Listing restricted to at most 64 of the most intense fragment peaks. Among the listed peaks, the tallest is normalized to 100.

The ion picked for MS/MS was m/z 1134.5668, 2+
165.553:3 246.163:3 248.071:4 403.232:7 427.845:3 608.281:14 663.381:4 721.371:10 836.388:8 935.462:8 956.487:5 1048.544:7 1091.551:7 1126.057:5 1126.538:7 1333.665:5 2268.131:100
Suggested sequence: (cam)-LGEHNIDVLEGNEQFINAAK (outside chance, 20%); LGE(cam)HNIDVLEGNEQFINAAK (outside chance, 10%)
Same sequence; the site is what is uncertain.
Measured neutral mass: 2267.119 Da
Peak assignments for the leading candidate: y4 (403.23) | y6 +FI (663.38) | y10 (1091.55) | y12 +LE (1333.67) | y17^2 (956.49) | b5 (608.28) | b6 +I (721.37) | b7 +D (836.39) | b8 +V (935.46) | b9 +L (1048.54) | parent-NH3^2 (1126.06) | parent (2268.13)

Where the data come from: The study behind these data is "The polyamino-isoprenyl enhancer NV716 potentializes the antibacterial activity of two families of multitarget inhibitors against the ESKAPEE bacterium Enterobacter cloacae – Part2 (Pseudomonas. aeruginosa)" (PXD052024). In terms of species, the sample is from Pseudomonas aeruginosa BWHPSA046. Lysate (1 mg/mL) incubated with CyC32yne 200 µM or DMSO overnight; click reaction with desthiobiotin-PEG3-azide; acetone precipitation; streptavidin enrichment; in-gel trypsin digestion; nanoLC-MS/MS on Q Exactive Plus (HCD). The sample: strain: PAO1; material: total cell lysate; extract: streptavidin enrichment of desthiobiotin-clicked proteins. Cleaved with trypsin. Mass spectrometer: Q Exactive Plus. Where isotope peaks gave a fragment's charge, it was converted to its singly charged m/z.